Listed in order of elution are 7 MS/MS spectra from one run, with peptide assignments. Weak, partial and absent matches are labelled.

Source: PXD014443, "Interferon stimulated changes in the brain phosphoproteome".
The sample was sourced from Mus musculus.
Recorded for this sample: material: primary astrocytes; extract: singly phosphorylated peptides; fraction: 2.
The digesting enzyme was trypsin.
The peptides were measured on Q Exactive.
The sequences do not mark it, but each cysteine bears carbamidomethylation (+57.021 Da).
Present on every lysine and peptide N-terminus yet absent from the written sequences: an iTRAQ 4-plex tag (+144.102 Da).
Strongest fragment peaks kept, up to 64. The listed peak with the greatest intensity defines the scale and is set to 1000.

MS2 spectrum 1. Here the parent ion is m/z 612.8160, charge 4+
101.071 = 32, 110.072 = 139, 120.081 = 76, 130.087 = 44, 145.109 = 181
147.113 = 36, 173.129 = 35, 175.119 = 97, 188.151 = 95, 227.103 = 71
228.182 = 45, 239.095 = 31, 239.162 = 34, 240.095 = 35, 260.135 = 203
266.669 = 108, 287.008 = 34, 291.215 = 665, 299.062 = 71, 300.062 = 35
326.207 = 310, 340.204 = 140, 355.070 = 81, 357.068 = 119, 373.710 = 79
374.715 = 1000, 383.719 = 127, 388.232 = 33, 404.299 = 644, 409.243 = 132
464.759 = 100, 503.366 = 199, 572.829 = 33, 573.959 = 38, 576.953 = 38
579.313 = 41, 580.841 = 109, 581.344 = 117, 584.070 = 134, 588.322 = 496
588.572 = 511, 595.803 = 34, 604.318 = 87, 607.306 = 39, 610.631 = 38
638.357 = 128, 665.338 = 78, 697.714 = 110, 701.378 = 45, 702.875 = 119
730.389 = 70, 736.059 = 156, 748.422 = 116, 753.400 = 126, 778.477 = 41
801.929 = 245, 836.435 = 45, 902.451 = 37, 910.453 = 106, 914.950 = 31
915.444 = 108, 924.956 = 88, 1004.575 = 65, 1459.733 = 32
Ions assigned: y1 +K at 291.215; y2 +L at 404.299; y3 +V at 503.366; y6 +SST at 778.477; y8 +PE at 1004.575; y9^2 +R at 580.841; y10^2 +D at 638.357; y11^2 +Q[Deamidated] at 702.875; b1 +D at 260.135; b2^2 +K at 266.669; b3^2 +F at 340.204; b4^2 +S at 383.719; y14-H3PO4^2 at 836.435; b4-H2O at 748.422; b4-H2O^2 at 374.715; b8-H3PO4^2 at 595.803; p-H3PO4^4 at 588.322; int. PE at 227.103; imm. F at 120.081; whole tag at 145.109; y9^2+i at 581.344; p-H3PO4^4+i at 588.572
Candidates, best first:
* DKFSPT[Phospho]Q[Deamidated]DRPESSTVLK (favoured, 65%)
* DKFS[Phospho]PTQDRPESSTVLK selected as M+1 (outside chance, 20%)

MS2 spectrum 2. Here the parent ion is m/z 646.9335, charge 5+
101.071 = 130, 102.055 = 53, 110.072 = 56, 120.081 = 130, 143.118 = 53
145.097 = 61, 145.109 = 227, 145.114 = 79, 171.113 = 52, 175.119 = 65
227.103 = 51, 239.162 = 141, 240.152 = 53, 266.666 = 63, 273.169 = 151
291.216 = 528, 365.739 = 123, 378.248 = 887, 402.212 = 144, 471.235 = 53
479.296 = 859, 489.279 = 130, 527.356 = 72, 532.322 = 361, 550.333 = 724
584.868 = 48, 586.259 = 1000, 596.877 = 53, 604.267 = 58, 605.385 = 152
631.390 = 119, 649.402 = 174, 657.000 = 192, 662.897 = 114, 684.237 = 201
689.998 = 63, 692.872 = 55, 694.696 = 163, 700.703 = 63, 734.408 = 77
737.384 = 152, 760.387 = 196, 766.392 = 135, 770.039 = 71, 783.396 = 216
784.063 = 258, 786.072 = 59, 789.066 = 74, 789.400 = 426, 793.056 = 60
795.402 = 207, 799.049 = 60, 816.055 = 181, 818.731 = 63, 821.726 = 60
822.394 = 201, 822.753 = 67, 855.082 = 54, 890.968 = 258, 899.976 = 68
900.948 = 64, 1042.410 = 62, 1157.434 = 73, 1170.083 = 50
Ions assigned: y1 +K at 291.216; y2 +S at 378.248; y3 +T at 479.296; y3^2 at 240.152; y4 +A at 550.333; y5 +V at 649.402; b1 +Q at 273.169; b2 +E at 402.212; b4 +S[Phospho]D at 684.237; b16^3 at 770.039; b17^3 +S at 799.049; y4-H2O at 532.322; y4-H2O^2 at 266.666; y5-H2O at 631.390; b3-H3PO4 at 471.235; b4-H3PO4 at 586.259; b8-H3PO4 at 1042.410; b9-H3PO4 at 1157.434; b12-H3PO4^2 at 900.948; int. VA-CO at 143.118; int. VA at 171.113; int. PE at 227.103; imm. Q at 101.071; imm. E at 102.055; whole tag at 145.109
Candidates, best first:
* QES[Phospho]DPEDDDVKKPALQSSVVATSK selected as M+1 (probable, 95%)
Calculated mass: 3228.6250 Da | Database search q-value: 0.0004

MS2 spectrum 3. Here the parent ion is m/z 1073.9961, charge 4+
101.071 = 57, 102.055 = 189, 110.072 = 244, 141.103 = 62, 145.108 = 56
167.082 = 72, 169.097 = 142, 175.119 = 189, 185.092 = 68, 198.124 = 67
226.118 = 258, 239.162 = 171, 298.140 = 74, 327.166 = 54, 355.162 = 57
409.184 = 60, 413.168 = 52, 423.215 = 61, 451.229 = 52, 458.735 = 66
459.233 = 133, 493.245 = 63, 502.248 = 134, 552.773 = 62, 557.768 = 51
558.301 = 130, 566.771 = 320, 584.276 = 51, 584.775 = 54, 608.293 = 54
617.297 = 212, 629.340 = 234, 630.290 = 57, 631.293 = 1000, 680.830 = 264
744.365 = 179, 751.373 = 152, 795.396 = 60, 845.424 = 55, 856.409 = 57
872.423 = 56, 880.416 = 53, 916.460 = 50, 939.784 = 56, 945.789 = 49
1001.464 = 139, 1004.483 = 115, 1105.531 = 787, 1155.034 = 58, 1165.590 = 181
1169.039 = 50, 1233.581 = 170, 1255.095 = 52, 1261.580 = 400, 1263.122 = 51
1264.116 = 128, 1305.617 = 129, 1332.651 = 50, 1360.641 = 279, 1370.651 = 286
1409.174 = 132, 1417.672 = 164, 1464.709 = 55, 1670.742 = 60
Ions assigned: y1 +R at 175.119; y3 +FE at 451.229; y3^2 at 226.118; y6 +ATQ at 751.373; y7 +E at 880.416; y9 +PQ at 1105.531; y10 +Q at 1233.581; y10^2 at 617.297; y11 +H at 1370.651; b7 at 845.424; b7^2 at 423.215; b8 +A at 916.460; b8^2 at 458.735; b9^2 +S at 502.248; b10^2 +E at 566.771; b11 +E at 1261.580; b11^2 at 631.293; b12 +V at 1360.641; b12^2 at 680.830; y10-H2O^2 at 608.293; y26-H3PO4^2 at 1417.672; b9-H2O^2 at 493.245; b10-H2O^2 at 557.768; b24-H3PO4^2 at 1263.122; a12 at 1332.651; int. PS-H2O at 167.082; int. PS at 185.092; int. PQT at 327.166; int. PQE at 355.162; imm. Q at 101.071; imm. E at 102.055; imm. H at 110.072; whole tag at 145.108; b8^2+i at 459.233
Candidates, best first:
* TDRAGAEASEEVPQTSLSSARPGT[Phospho]PSDHQPQEATQFER selected as M+1 (outside chance, 25%)
* TDRAGAEASEEVPQTS[Phospho]LSSARPGTPSDHQPQEATQFER selected as M+1 (outside chance, 15%)
* TDRAGAEASEEVPQTSLSS[Phospho]ARPGTPSDHQPQEATQFER selected as M+1 (outside chance, 15%)
* TDRAGAEASEEVPQTSLS[Phospho]SARPGTPSDHQPQEATQFER selected as M+1 (outside chance, 15%)

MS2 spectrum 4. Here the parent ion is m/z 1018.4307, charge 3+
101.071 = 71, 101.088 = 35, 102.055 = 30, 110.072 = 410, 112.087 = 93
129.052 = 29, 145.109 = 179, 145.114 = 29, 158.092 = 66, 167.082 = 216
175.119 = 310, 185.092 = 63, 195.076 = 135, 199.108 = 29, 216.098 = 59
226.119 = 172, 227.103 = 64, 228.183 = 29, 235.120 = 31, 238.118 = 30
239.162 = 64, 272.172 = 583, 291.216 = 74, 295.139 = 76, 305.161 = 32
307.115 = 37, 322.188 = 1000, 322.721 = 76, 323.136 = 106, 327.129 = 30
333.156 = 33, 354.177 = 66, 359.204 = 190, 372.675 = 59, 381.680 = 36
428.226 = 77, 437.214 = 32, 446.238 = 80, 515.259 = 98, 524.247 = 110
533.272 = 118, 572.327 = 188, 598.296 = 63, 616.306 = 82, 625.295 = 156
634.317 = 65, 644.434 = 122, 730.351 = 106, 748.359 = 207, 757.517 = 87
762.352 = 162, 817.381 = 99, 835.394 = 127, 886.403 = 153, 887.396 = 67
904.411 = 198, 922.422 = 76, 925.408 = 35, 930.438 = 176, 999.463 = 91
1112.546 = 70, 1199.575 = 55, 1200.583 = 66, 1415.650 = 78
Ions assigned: y1 +R at 175.119; y2 +F at 322.188; y3 +D at 437.214; y4 +S at 524.247; y5 +T at 625.295; y6 +H at 762.352; y6^2 at 381.680; y8 +PA at 930.438; b2 +VD at 359.204; b3 +S at 446.238; b4 +S at 533.272; b5 +T at 634.317; b6 +N at 748.359; b7 +S at 835.394; b8 +S at 922.422; y1-NH3 at 158.092; y2-NH3 at 305.161; y6-H2O^2 at 372.675; y9-H3PO4 at 999.463; y10-H3PO4 at 1112.546; y11-H3PO4 at 1199.575; y13-H3PO4 at 1415.650; b3-H2O at 428.226; b4-H2O at 515.259; b5-H2O at 616.306; b6-H2O at 730.351; b7-H2O at 817.381; b8-H2O at 904.411; int. SP-H2O at 167.082; int. SP at 185.092; int. TN at 216.098; int. PQ at 226.119; int. PQQ at 354.177; imm. Q at 101.071; imm. E at 102.055; imm. H at 110.072; imm. R-NH3 at 112.087; whole tag at 145.109; y11-H3PO4+i at 1200.583
Candidates, best first:
* VDSSTNSSPS[Phospho]PQQSESLS[Phospho]PAHTSDFR selected as M+1 (probable, 90%)
* VDSSTNSS[Phospho]PSPQQSESLS[Phospho]PAHTSDFR selected as M+1 (outside chance, 5%)
Calculated mass: 3051.2618 Da

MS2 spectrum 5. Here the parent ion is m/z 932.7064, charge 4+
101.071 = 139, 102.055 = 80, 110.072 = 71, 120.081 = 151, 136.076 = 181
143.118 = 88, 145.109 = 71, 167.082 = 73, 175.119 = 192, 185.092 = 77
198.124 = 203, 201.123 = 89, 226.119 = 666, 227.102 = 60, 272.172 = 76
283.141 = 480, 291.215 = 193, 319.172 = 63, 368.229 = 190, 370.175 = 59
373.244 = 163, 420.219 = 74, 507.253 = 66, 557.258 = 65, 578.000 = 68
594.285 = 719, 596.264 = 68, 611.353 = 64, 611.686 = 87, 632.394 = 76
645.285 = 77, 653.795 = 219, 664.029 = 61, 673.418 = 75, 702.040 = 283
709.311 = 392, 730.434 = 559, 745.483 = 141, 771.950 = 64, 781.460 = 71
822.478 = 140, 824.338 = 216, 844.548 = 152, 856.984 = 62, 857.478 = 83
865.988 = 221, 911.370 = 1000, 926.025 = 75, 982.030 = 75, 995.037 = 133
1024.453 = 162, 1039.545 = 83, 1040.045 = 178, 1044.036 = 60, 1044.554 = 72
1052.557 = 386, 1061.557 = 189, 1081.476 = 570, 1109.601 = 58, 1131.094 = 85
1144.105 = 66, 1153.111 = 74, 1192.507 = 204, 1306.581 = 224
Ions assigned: y1 +R at 175.119; y3 +GS at 319.172; y4 +T at 420.219; y5 +S at 507.253; y6 +S at 594.285; y7 +D at 709.311; y8 +D at 824.338; y9 +S at 911.370; y10 +I at 1024.453; y11 +G at 1081.476; y13 +PQ at 1306.581; y13^2 at 653.795; b3 +SKQ at 632.394; b4 +L at 745.483; b4^2 at 373.244; b5 +V at 844.548; b9^2 at 730.434; y12-NH3 at 1192.507; y12-H2O^2 at 596.264; y13-NH3^2 at 645.285; b10-H3PO4^2 at 771.950; b11-H3PO4^2 at 822.478; b12-H3PO4^2 at 865.988; b14-H2O^2 at 1044.036; b15-H3PO4^2 at 1061.557; int. SP-H2O at 167.082; int. SP at 185.092; int. PQ-CO at 198.124; int. IS at 201.123; int. PQ at 226.119; int. PQG at 283.141; imm. Q at 101.071; imm. E at 102.055; imm. F at 120.081; whole tag at 145.109
Candidates, best first:
* SKQLVNNKDT[Phospho]TSFEDISPQGISDDSSTGSR selected as M+2 (favoured, 70%)
* SKQLVNNKDTT[Phospho]SFEDISPQGISDDSSTGSR selected as M+2 (outside chance, 20%)
* SKQLVNNKDTTS[Phospho]FEDISPQGISDDSSTGSR selected as M+2 (outside chance, 10%)

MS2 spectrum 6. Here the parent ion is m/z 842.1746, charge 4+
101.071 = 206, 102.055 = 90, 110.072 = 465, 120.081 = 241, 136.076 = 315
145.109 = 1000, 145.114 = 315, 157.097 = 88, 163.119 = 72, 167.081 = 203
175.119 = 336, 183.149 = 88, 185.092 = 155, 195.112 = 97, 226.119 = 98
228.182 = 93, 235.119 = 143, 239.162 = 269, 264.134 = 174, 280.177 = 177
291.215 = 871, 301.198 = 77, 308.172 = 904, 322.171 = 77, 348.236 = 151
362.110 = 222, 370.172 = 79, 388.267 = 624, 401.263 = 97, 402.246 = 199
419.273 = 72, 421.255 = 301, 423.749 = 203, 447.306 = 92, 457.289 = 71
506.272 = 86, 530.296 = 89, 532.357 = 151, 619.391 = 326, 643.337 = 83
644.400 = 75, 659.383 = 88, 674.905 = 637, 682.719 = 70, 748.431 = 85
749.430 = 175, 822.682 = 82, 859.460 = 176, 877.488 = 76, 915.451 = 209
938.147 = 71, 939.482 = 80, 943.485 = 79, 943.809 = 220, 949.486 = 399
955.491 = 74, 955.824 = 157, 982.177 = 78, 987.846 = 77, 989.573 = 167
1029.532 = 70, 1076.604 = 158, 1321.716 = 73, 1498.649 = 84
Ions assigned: y1 +K at 291.215; y2 +Q at 419.273; y3 +L at 532.357; y4 +S at 619.391; y5 +E at 748.431; y7 +LQ at 989.573; y8 +S at 1076.604; y9^2 +K at 674.905; b1 +Y at 308.172; b2 +L at 421.255; y2-H2O at 401.263; y2-NH3 at 402.246; y6-NH3 at 859.460; y8-NH3^2 at 530.296; a1 at 280.177; imm. Q at 101.071; imm. E at 102.055; imm. Y at 136.076; whole tag at 145.109; y5+i at 749.430
Candidates, best first:
* YLPS[Phospho]ANASENRSSSNVDKSLQESLQK selected as M+1 (uncertain, 50%)
* YLPSANAS[Phospho]ENRSSSNVDKSLQESLQK selected as M+1 (outside chance, 10%)
* YLPS[Phospho]ANASEN[Deamidated]RSSSNVDKSLQESLQK (outside chance, 5%)
* YLPS[Phospho]AN[Deamidated]ASENRSSSNVDKSLQESLQK (outside chance, 5%)

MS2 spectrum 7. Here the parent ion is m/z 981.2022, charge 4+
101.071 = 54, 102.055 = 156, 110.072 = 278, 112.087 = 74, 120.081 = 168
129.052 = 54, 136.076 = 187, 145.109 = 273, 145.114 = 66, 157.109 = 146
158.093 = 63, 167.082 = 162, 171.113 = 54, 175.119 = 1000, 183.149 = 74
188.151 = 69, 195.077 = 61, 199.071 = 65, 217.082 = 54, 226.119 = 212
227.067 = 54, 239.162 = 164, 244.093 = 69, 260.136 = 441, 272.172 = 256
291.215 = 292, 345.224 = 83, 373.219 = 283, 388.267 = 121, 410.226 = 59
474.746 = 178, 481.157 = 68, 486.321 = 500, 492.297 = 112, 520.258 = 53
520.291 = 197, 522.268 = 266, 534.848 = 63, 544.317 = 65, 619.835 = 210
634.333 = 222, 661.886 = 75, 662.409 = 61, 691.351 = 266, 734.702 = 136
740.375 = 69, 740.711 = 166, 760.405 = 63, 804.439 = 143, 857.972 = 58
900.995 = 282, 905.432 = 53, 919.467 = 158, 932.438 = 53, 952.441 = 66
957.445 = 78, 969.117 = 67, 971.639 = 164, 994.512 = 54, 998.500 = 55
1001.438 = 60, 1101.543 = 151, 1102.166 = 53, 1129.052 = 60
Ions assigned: y1 +R at 175.119; y8^2 at 410.226; y9^2 +E at 474.746; y13^2 at 760.405; y19^3 at 740.375; y25^3 at 1001.438; b1 +D at 260.136; b2 +L at 373.219; b3 +F at 520.291; b4 +N at 634.333; b5 +G at 691.351; b6 +L at 804.439; b7 +D at 919.467; y1-H2O at 157.109; y1-NH3 at 158.093; y19-NH3^2 at 1101.543; a2 at 345.224; a3 at 492.297; imm. E at 102.055; imm. R-NH3 at 112.087; imm. F at 120.081; whole tag at 145.109; y19^3+i at 740.711
Candidates, best first:
* DLFNGLDS[Phospho]EEENDGEEEVRPSKDEIGSSSGRR selected as M+1 (favoured, 75%)
* DLFNGLDSEEENDGEEEVRPS[Phospho]KDEIGSSSGRR selected as M+1 (outside chance, 5%)
* DLFNGLDS[Phospho]EEEN[Deamidated]DGEEEVRPSKDEIGSSSGRR (outside chance, 5%)